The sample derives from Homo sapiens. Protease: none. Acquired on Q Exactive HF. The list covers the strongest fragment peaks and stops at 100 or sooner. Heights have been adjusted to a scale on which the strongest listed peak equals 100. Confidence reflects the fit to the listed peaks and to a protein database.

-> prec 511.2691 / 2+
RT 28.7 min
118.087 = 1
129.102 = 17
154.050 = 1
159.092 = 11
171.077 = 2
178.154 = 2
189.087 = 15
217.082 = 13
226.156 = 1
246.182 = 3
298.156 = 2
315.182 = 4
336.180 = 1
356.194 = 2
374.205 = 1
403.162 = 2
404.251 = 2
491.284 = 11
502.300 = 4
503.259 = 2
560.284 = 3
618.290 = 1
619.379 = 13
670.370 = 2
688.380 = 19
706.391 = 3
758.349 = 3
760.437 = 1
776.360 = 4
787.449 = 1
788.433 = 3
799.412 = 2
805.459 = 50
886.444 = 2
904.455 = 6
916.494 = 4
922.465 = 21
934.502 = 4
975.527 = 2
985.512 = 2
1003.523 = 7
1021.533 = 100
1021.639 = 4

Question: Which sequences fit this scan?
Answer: SEWKSGTKV
Reliability: 99%
Other possibilities: -

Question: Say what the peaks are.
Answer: 118.087 [y1] | 159.092 [imm(W)] | 189.087 [a2] | 217.082 [b2] | 246.182 [y2] | 315.182 [internal WK] | 374.205 [internal KSGT] | 403.162 [b3] | 404.251 [y4] | 491.284 [y5] | 618.290 [b5] | 619.379 [y6] | 758.349 [b7-H2O] | 776.360 [b7] | 787.449 [y7-H2O] | 788.433 [y7-NH3] | 805.459 [y7] | 886.444 [b8-H2O] | 904.455 [b8] | 916.494 [y8-H2O] | 934.502 [y8] | 1021.533 [precursor]

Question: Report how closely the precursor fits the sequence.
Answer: m/z (calc) = 511.2693; error = -0.4 ppm.

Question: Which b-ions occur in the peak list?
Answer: b2, b3, b5, b7 and b8.

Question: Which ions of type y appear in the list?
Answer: y1, y2, y4, y5, y6, y7 and y8.

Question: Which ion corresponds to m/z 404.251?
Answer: You are looking at y4 at m/z 404.251, which corresponds to the last 4 residues (GTKV), charge 1+.